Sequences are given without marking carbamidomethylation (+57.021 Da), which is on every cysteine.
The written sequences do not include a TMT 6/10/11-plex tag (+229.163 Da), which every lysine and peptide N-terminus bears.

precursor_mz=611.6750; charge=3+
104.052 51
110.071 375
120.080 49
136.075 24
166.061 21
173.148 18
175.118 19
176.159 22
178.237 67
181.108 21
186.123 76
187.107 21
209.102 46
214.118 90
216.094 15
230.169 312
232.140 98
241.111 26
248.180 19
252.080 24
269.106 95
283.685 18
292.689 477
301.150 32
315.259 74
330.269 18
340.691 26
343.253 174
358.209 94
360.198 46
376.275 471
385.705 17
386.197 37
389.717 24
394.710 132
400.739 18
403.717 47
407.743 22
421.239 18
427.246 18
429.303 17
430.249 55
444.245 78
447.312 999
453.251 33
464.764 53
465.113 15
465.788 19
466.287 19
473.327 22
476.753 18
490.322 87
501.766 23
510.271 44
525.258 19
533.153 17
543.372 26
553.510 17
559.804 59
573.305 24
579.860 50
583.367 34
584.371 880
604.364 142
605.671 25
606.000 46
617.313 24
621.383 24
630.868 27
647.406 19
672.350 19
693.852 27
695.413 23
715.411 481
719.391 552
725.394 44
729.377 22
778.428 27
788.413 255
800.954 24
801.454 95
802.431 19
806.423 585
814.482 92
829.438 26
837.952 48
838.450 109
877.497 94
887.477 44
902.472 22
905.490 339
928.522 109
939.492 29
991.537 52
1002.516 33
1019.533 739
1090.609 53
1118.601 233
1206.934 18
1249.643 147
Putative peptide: IFNDSVNVMHAK (confident)
Mods: only the fixed ones | Chemical formula: C76[13C]8H135N19[15N]2O22S | Calculated monoisotopic mass: 1832.0020 Da | Matched intensity: 82% | Protein: Cytochrome P450 family 4 subfamily F member 3 (CYP4F3, A0ABI8AG90) | Residues: 164-175 | Organism: Felis catus | Order not shown by the fragments: none
Assignments: y1 +K (376.275) | y2 +A (447.312) | y3 +H (584.371) | y3++ (292.689) | y4 +M (715.411) | y4++ (358.209) | y5 +V (814.482) | y5++ (407.743) | y6 +N (928.522) | y6++ (464.764) | y10++ (672.350) | b1 +I (343.253) | b2 +F (490.322) | b3 +N (604.364) | b4 +D (719.391) | b5 +S (806.423) | b6 +V (905.490) | b7 +N (1019.533) | b8 +V (1118.601) | b9 +M (1249.643) | b10++ +H (693.852) | b11++ +A (729.377) | y2-H2O (429.303) | b5-H2O (788.413) | b6-H2O (887.477) | b7-NH3 (1002.516) | a1 (315.259) | a5 (778.428) | a6 (877.497) | a7 (991.537) | a8 (1090.609) | p-H2O+++ (605.671) | p-NH3+++ (606.000) | int. HA-CO (181.108) | int. VN-CO (186.123) | int. SV (187.107) | int. HA (209.102) | int. VN (214.118) | int. MH-CO (241.111) | int. MH (269.106) | int. SVN (301.150) | immonium M (104.052) | immonium H (110.071) | immonium F (120.080) | intact tag (230.169)

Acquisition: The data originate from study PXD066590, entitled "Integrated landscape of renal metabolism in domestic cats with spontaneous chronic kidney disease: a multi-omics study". The sample comes from Felis catus. Sample conditions: material: kidney cortex. Digestion of the proteins employed trypsin. The experiment used Orbitrap Fusion Lumos as its mass spectrometer.